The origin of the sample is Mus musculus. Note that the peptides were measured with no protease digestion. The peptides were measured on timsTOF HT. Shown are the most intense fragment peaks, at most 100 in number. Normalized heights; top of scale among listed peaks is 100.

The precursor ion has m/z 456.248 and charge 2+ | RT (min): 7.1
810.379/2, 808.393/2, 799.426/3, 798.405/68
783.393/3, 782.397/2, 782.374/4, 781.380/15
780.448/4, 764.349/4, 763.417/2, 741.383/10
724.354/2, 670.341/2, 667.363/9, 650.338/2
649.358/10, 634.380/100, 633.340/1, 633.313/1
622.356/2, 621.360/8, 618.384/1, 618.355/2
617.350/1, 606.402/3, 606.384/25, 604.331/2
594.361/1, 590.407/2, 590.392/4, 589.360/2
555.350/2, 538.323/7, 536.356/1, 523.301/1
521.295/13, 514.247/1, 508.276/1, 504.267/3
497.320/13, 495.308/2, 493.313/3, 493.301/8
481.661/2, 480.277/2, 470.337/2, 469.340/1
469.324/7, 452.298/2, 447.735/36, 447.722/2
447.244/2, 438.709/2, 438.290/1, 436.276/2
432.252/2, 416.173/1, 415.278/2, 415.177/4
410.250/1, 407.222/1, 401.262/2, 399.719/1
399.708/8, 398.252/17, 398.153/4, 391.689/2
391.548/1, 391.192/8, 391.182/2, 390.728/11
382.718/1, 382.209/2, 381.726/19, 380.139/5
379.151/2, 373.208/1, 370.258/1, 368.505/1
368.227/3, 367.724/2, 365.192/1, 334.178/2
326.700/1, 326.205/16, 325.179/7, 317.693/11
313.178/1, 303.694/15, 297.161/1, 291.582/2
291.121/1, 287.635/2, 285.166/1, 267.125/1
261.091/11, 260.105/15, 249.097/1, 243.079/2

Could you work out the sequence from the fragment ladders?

Converting the precursor at m/z 456.248 (2+) to neutral mass gives 910.481 Da.

y series, C-terminal end first, starting from the mass of water plus a proton (19.018):
y(n) 415.177: +396.159 = residues left unassigned
y(n) 514.247: +99.070 = V
y(n) 670.341: +156.094 = R
y(n) 741.383: +71.042 = A
y(n) 798.405: +57.022 = G
Last y ion to MH+: 113.08 = L/I

b series read N-terminus first; origin at a proton (1.007):
b(n) 398.252: +397.245 = residues left unassigned
b(n) 497.320: +99.068 = V
b(n) 634.380: +137.060 = H
What remains between the final b ion and the whole peptide (MH+, less water)? 259.10 = a gap that may be C + R, or M + Q (this step gives no order)

The steps fix LGARVH[gap 259.10], where a mass stands for residues that they leave open. I and L are not distinguished.

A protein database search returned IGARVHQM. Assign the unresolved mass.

QM accounts for the 259.10 gap (calc. 259.099).
Whole peptide: calculated 910.481 Da, measured 910.481.

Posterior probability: 99%
What each peak is: y2-H2O at 260.105, y2-NH3 at 261.091, int GAR at 285.166, b6(2+) at 317.693, int VHQ at 365.192, a4 at 370.258, b7-NH3(2+) at 373.208, b7(2+) at 381.726, y7-NH3(2+) at 391.192, y3-NH3 at 398.153, b4 at 398.252, y7(2+) at 399.708, y3 at 415.177, parent-H2O(2+) at 447.244, parent-NH3(2+) at 447.735, a5 at 469.324, b5 at 497.320, y4 at 514.247, int RVHQ at 521.295, a6 at 606.384, b6-NH3 at 617.350, b6 at 634.380, y5 at 670.341, y6-NH3 at 724.354, y6 at 741.383, y7-NH3 at 781.380, y7 at 798.405